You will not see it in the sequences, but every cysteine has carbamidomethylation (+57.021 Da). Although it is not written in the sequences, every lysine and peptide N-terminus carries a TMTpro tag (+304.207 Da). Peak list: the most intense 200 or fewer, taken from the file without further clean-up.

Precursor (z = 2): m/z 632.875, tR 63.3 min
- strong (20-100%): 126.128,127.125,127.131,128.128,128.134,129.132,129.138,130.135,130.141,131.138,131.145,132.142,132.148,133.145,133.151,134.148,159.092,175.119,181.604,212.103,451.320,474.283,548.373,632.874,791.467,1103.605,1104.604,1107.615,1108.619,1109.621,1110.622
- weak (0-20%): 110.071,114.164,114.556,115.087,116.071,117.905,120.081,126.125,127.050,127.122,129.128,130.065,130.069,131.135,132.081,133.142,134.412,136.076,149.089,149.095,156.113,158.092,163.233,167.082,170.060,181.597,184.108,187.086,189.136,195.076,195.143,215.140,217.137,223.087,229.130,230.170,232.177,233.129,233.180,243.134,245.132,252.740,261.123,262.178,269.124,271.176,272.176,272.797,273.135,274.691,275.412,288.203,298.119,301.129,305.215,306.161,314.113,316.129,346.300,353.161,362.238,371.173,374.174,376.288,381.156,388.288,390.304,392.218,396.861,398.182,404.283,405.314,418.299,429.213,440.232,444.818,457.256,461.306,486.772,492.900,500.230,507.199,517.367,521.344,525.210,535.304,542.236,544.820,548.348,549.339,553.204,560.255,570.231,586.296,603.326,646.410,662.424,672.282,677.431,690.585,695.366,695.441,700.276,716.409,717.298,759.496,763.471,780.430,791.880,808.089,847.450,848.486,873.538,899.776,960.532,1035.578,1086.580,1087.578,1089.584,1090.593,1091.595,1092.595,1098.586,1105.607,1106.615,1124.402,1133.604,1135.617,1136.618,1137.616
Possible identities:
* LMLEWIR, secure, 98%
Calculated mass: 1263.7334 Da | Share of listed intensity explained: 51% | Bond coverage: 6 of 6 | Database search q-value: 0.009 | From protein: Protein SAAL1 (Saal1, Q9D2C2) | Position in protein: 217-223 | Protein's organism: Mus musculus | Stretches of unproven order: none
Fragment matches: 175.12 [y1] | 288.20 [y2] | 474.28 [y3] | 603.33 [y4] | 716.41 [y5] | 847.45 [y6] | 418.30 [b1] | 549.34 [b2] | 662.42 [b3] | 791.47 [b4] | 158.09 [y1-NH3] | 271.18 [y2-NH3] | 457.26 [y3-NH3] | 586.30 [y4-NH3] | 390.30 [a1] | 521.34 [a2] | 763.47 [a4] | 632.87 [precursor++] | 374.17 [int(MLE)] | 429.21 [int(LEW)] | 560.26 [int(MLEW)] | 159.09 [immonium W] | 305.22 [intact tag] | 126.13 [reporter] | 126.13 [reporter] | 127.12 [reporter] | 127.13 [reporter] | 127.13 [reporter] | 128.13 [reporter] | 128.13 [reporter] | 129.13 [reporter] | 129.13 [reporter] | 129.14 [reporter] | 130.14 [reporter] | 130.14 [reporter] | 131.14 [reporter] | 131.14 [reporter] | 131.15 [reporter] | 132.14 [reporter] | 132.15 [reporter] | 133.14 [reporter] | 133.15 [reporter] | 133.15 [reporter] | 134.15 [reporter]

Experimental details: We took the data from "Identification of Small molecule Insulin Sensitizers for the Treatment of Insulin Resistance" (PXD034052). This sample is of Mus musculus origin. Sample conditions: multiplex: pooled TMTpro-16plex channels of mixed experimental conditions. Protease: trypsin. Mass spectrometer: Orbitrap Eclipse. Fragmentation method: HCD.